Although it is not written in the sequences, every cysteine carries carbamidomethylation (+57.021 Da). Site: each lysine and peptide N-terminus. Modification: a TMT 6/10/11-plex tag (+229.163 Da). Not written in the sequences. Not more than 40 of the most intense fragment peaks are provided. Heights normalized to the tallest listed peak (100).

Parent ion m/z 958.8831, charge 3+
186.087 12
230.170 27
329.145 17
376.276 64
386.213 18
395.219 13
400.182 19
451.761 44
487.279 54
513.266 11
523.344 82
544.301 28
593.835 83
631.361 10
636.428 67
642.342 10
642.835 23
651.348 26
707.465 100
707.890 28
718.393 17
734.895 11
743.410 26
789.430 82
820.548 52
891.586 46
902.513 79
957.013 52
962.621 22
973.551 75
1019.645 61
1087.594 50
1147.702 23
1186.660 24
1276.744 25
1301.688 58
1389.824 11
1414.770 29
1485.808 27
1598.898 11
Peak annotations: 376.276 [y1 +K], 523.344 [y2 +F], 636.428 [y3 +L], 707.465 [y4 +A], 820.548 [y5 +L], 891.586 [y6 +A], 962.621 [y7 +A], 1019.645 [y8 +G], 1147.702 [y9 +Q], 1276.744 [y10 +E], 1389.824 [y11 +L], 631.361 [b4], 718.393 [b5 +S], 789.430 [b6 +A], 902.513 [b7 +L], 973.551 [b8 +A], 1087.594 [b9 +N], 1186.660 [b10 +V], 1301.688 [b11 +D], 1414.770 [b12 +L], 1485.808 [b13 +A], 1598.898 [b14 +L], 186.087 [int(AN)], 329.145 [int(NVD)], 400.182 [int(ANVD)], 230.170 [tag ion]
Plausible peptides: {"VNTSSALANVDLALEQGAALALFK": "99%"}
Molecular formula: C123[13C]8H218N30[15N]2O39; Backbone bonds with an ion: 20 of 23; Taxon: Felis catus; Observed mass: 2873.627 Da; Residues whose order the peaks leave open: V1-S4

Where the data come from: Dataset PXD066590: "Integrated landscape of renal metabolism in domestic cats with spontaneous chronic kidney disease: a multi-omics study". Origin (species): Felis catus. Sample details: material: kidney medulla. Proteolytic enzyme: trypsin. Measured on Orbitrap Fusion Lumos.